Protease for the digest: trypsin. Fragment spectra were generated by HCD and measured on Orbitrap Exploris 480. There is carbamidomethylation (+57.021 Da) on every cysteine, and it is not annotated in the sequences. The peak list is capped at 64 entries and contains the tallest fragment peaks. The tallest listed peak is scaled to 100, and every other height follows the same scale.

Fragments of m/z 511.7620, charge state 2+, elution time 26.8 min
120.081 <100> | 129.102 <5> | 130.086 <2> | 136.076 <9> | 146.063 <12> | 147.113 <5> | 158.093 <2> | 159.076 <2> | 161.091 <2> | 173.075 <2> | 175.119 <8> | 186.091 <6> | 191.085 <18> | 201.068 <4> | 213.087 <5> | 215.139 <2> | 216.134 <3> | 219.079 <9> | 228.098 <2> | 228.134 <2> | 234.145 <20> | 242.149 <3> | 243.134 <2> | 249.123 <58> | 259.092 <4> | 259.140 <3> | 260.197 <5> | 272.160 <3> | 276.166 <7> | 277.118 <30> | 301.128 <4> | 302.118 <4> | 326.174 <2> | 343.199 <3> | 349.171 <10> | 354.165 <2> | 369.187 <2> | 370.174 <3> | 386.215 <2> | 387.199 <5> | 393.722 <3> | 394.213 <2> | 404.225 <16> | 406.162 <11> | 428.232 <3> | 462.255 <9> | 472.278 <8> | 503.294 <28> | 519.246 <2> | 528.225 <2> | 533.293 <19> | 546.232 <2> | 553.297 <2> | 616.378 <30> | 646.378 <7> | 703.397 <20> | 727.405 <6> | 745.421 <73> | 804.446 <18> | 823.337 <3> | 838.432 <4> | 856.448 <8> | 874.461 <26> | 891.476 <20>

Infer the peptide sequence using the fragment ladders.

Precursor at m/z 511.7620 and 2+, hence neutral mass 1021.509 Da.

Here is the y series, read from the C-terminus and starting from water plus a proton (19.018):
y1 147.113: +128.095 = K
y2 234.145: +87.032 = S
y3 349.171: +115.026 = D
y4 462.255: +113.084 = L/I
y5 533.293: +71.038 = A
y6 646.378: +113.085 = L/I
y7 703.397: +57.019 = G
y8 804.446: +101.049 = T
y9 891.476: +87.030 = S
How far from the last y ion to MH+? 131.04 = M

The assignment is MSTGLALDSK, and calculation gives its mass as 1021.511 Da. The steps do not tell L from I, so the letters chosen there are not shown by the ladders.

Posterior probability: 99%
Fragment annotation:
129.102: y1-H2O+
130.086: y1-NH3+
147.113: y1+
191.085: a2+
201.068: b2-H2O+
216.134: y2-H2O+
219.079: b2+
234.145: y2+
242.149: GLA internal
272.160: TGL internal
302.118: b3-H2O+
343.199: y7-H2O++
349.171: y3+
393.722: y8-H2O++
394.213: y8-NH3++
462.255: y4+
533.293: y5+
646.378: y6+
703.397: y7+
804.446: y8+
891.476: y9+
Looks chimeric with: FEELVQTR, 2+, precursor 511.27. Ions: y1+ 175.119, y2+ 276.166, b2+ 277.118, y3+ 404.225, b3+ 406.162, y4+ 503.294, b4+ 519.246, y5+ 616.378, y6+ 745.421, y7+ 874.461